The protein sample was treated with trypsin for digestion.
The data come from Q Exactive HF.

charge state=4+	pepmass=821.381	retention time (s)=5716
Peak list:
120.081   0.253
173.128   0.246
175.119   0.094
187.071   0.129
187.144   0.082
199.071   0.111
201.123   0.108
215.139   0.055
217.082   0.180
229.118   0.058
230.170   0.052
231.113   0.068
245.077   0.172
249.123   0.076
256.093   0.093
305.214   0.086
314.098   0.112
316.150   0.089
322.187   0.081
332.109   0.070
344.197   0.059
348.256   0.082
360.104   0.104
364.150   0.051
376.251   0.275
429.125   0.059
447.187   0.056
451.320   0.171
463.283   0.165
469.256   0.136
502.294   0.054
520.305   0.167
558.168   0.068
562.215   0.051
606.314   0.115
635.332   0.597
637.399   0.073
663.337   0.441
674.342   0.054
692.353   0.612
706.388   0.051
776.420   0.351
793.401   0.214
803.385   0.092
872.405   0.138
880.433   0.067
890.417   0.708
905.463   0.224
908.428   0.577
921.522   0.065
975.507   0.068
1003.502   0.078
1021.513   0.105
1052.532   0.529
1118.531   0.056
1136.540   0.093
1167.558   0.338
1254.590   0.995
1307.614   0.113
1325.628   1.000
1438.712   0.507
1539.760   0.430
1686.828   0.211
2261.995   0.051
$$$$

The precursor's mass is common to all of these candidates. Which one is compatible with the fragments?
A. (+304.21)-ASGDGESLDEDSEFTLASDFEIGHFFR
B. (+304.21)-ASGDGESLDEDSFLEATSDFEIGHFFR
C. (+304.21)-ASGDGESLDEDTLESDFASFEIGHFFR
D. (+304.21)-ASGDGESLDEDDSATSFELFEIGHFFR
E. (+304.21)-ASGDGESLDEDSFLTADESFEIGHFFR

Choose A, (+304.21)-ASGDGESLDEDSEFTLASDFEIGHFFR.

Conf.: 99%
Peak labels:
imm. F: 120.081
int SL-CO: 173.128
y1: 175.119
int GE: 187.071
int TL-CO: 187.144
int ES-H2O: 199.071
int SL: 201.123
int TL: 215.139
int ES: 217.082
int LD: 229.118
int FT-H2O: 231.113
int DE: 245.077
int FT: 249.123
tag ion: 305.214
int EDS-H2O: 314.098
int SLD: 316.150
y2: 322.187
int EDS: 332.109
a1: 348.256
int DED: 360.104
int SEF: 364.150
b1: 376.251
b2: 463.283
y3: 469.256
b3-H2O: 502.294
b3: 520.305
y4: 606.314
b4: 635.332
y5: 663.337
b5-H2O: 674.342
b5: 692.353
y6: 776.420
b6-H2O: 803.385
a7: 880.433
b7-H2O: 890.417
y7: 905.463
b7: 908.428
b8-H2O: 1003.502
b8: 1021.513
y8: 1052.532
b9-H2O: 1118.531
b9: 1136.540
y9: 1167.558
y10: 1254.590
y11-H2O: 1307.614
y11: 1325.628
y12: 1438.712
y13: 1539.760
y14: 1686.828
y19: 2261.995